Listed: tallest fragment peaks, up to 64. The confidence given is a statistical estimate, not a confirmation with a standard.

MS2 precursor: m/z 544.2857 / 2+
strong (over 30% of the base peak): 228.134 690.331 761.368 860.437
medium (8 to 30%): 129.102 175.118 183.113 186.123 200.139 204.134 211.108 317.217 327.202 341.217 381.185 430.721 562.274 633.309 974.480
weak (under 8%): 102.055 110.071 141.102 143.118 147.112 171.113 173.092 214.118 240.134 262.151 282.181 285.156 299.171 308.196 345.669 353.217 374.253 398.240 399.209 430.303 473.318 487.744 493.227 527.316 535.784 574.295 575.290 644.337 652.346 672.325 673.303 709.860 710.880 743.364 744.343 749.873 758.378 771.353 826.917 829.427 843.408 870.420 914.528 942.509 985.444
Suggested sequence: LNVAGAYHSR [very strong]
Elemental formula: C47H74N16O14 | Error: -0.2 ppm | Intensity explained: 77% | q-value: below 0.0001 | Protein: Malonyl CoA-acyl carrier protein transacylase (Amuc_1507, B2UL55) | Observed mass: 1086.557 Da | Order not shown by the fragments: none
Labelled peaks:
175.118	y1 +R
262.151	y2 +S
399.209	y3 +H
562.274	y4 +Y
633.309	y5 +A
690.331	y6 +G
345.669	y6++
761.368	y7 +A
381.185	y7++
860.437	y8 +V
430.721	y8++
974.480	y9 +N
487.744	y9++
228.134	b2 +LN
327.202	b3 +V
398.240	b4 +A
673.303	y6-NH3
743.364	y7-H2O
744.343	y7-NH3
843.408	y8-NH3
211.108	b2-NH3
200.139	a2
143.118	int. VA-CO
171.113	int. VA
186.123	int. NV-CO
214.118	int. NV
285.156	int. NVA
299.171	int. VAGA
110.071	immonium H

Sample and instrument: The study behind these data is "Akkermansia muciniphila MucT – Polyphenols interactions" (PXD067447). organism=Akkermansia muciniphila ATCC BAA-835. Conditions of this sample: strain: MucT (ATCC BAA-835); material: cells; medium: basal medium; treatment: vehicle control; time: 21 h. The digesting enzyme was trypsin. Instrument used: Orbitrap Exploris 480. Fragmentation used: HCD.